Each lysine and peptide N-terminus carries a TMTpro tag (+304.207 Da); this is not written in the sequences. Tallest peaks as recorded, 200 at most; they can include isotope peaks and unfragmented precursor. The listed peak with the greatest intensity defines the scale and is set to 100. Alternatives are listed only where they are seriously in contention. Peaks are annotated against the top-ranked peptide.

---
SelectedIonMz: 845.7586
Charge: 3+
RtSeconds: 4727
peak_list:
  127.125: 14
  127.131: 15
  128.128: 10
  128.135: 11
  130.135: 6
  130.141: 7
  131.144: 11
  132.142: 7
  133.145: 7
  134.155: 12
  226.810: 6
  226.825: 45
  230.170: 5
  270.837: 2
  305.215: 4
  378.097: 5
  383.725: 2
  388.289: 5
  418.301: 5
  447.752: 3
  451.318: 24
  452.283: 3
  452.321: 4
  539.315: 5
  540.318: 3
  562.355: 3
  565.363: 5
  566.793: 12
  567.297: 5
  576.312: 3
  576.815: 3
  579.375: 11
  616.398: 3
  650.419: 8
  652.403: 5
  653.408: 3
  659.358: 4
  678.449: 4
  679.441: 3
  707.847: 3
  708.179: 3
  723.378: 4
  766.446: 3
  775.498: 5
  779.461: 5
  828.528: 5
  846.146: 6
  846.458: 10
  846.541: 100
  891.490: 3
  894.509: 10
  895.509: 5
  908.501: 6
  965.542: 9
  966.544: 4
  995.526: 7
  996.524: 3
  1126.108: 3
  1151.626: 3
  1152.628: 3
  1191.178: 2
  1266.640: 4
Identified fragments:
tag reporter: 127.125
tag reporter: 127.131
tag reporter: 128.128
tag reporter: 128.135
tag reporter: 130.135
tag reporter: 130.141
tag reporter: 131.144
tag reporter: 132.142
tag reporter: 133.145
tag reporter: 134.155
whole tag: 305.215
int. DM(ox)D: 378.097
y1: 451.318
b1: 452.283
y1 isotope: 452.321
b2: 539.315
b2 isotope: 540.318
y2-17: 562.355
y2: 579.375
y3: 650.419
b3: 652.403
b3 isotope: 653.408
b4: 766.446
y4: 779.461
y5-17: 891.490
b5: 894.509
b5 isotope: 895.509
y5: 908.501
b6: 965.542
b6 isotope: 966.544
b7: 1151.626
b7 isotope: 1152.628
b8: 1266.640
Putative peptide: FSINQAWDM(ox)DVEEAQK (99%)
Mods: oxidation on M9
Chemical formula: C99[13C]14H173N23[15N]4O36S
Theoretical neutral mass: 2534.2608 Da
Bond coverage: 13 of 15
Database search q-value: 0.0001
Organism: Bdellovibrio bacteriovorus
Observed mass: 2534.254 Da

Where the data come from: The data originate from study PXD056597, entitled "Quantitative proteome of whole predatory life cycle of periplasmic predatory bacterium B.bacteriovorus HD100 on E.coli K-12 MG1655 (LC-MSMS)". Sample species: Bdellovibrio bacteriovorus HD100. Sample details: strain: HD100 and K-12 MG1655; material: cell pellet; genotype: wild type; medium: Ca/HEPES buffer. Proteins were proteolysed with trypsin. Mass spectrometer used: Orbitrap Fusion Lumos.